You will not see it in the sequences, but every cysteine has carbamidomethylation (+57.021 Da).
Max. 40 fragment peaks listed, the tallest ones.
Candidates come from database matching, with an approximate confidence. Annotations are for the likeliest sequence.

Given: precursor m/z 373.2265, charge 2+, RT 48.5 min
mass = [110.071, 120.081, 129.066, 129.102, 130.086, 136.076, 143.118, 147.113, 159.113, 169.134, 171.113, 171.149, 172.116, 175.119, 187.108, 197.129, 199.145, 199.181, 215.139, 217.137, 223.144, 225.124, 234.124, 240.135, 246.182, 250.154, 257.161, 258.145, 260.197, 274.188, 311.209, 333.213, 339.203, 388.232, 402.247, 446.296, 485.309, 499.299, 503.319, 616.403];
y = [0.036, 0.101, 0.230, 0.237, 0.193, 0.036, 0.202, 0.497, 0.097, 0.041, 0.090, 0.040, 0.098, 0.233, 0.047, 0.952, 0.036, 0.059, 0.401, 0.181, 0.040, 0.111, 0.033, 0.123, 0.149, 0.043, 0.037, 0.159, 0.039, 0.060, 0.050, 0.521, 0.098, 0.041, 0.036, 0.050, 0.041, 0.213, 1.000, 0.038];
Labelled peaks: y1-18 (129.102); y1-17 (130.086); int IG-28 (143.118); y1 (147.113); int SV-28 (159.113); int IG (171.113); int SV (187.108); a2 (215.139); b2-18 (225.124); int GLS-18 (240.135); y2 (246.182); int GLS (258.145); y3 (333.213); y4 (446.296); y5-18 (485.309); y5 (503.319); y6 (616.403)
Rank 1: EIGLSVK
Confidence: very strong, 99%
Other candidates: none
Modified residues: none
Intensity explained: 59%
Backbone bonds with an ion: 6 of 6
Precursor neutral mass: 744.438 Da
Residues the ladder does not order: none

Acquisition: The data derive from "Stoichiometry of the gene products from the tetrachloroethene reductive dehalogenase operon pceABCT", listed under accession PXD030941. The sample analysed here came from Dehalobacter restrictus. The proteins had been digested by trypsin. Instrument used: Orbitrap Exploris 480. Fragmentation used: HCD.